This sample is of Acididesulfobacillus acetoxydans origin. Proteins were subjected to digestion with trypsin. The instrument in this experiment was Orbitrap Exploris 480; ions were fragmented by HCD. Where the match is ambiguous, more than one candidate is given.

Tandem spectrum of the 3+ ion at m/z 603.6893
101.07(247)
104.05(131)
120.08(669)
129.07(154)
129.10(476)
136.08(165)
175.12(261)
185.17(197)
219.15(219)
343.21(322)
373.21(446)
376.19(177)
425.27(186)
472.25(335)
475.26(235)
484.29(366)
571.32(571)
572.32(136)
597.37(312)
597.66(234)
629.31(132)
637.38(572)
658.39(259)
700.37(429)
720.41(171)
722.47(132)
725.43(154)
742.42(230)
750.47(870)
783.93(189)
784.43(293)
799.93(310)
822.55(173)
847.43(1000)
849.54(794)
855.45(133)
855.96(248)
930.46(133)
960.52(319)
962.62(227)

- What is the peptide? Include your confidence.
  RQLAPAIVLFEVEAPR
Confidence: confident

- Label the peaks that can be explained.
  847.43 y7; 750.47 b7; 849.54 b8; 120.08 imm(F); 637.38 b6; 571.32 y5; 700.37 y6; 472.25 y4; 343.21 y3; 960.52 y8; 175.12 y1; 101.07 imm(Q); 962.62 b9; 425.27 b8^2; 722.47 a7
Probably co-isolated: VRDLLQANIMDIVNKAEDPEK/4 at m/z 603.57, with 373.21 y3; 484.29 b4; 597.37 b5; 725.43 b6; 930.46 y8